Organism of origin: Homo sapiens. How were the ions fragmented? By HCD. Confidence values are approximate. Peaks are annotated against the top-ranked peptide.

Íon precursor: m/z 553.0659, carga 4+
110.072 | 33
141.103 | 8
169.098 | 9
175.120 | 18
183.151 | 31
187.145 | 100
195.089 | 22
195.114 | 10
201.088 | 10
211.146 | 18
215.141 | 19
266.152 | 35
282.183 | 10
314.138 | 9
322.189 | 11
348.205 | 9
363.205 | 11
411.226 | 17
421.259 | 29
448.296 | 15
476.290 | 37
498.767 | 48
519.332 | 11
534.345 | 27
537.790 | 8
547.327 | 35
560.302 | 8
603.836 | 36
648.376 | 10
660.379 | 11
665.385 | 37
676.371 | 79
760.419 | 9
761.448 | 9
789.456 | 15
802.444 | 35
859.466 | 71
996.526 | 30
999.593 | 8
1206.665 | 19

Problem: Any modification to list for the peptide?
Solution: No, none to report.

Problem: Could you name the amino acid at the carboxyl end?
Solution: That is arginine (R).

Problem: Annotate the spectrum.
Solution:
m/z 175.120: y1
m/z 322.189: y2
m/z 421.259: y3
m/z 534.345: y4
m/z 665.385: y5
m/z 802.444: y6
m/z 859.466: y7
m/z 996.526: y8
m/z 498.767: y8++
m/z 1206.665: y10
m/z 603.836: y10++
m/z 660.379: y11++
m/z 760.419: y13++
m/z 215.141: b2
m/z 187.145: a2
m/z 141.103: PA-CO internal
m/z 169.098: PA internal
m/z 183.151: LP-CO internal
m/z 195.089: HG internal
m/z 195.114: PP internal
m/z 201.088: AE internal
m/z 211.146: LP internal
m/z 266.152: PPA internal
m/z 282.183: APL internal
m/z 348.205: PLH internal
m/z 363.205: PPAP internal
m/z 411.226: PLAE internal
m/z 476.290: PPAPL internal
m/z 547.327: PPAPLA internal
m/z 110.072: imm H

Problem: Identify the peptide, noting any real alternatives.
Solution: TLPPAPLAELPLHGHMIVFR
Probability correct: 0.99

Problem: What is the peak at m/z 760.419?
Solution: mz=760.419; ion=y13++; description=the last 13 residues (AELPLHGHMIVFR), charge 2+

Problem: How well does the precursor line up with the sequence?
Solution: +4.7 ppm, based on a calculated m/z of 553.0633.

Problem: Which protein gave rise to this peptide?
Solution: Neuronal PAS domain-containing protein 1 (NPAS1, Q99742), residues 289 to 308.

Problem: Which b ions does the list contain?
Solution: b2.